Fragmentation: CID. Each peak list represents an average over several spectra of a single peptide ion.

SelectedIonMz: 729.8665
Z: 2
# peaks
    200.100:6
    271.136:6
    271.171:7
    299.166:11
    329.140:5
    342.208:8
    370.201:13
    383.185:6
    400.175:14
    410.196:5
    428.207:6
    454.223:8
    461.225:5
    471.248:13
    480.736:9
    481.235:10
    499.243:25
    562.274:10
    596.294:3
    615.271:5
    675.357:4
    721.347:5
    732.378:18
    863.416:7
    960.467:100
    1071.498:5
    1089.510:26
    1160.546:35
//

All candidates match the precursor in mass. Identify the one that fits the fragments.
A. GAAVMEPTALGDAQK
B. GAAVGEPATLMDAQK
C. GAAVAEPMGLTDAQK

C, i.e. GAAVAEPMGLTDAQK. Count of matched b and y ions: 4 for A, 4 for B and 14 for C.

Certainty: high
Peak assignments:
- y4, 461.225
- y5, 562.274
- y6, 675.357
- y7, 732.378
- y8, 863.416
- y9, 960.467
- y9^2, 480.736
- y10, 1089.510
- y11, 1160.546
- b3, 200.100
- b4, 299.166
- b5, 370.201
- b6, 499.243
- b7, 596.294
- y10-H2O, 1071.498
- b6-H2O, 481.235
- a4, 271.171
- a5, 342.208
- a6, 471.248
- parent-NH3^2, 721.347
- internal PMGLTD, 615.271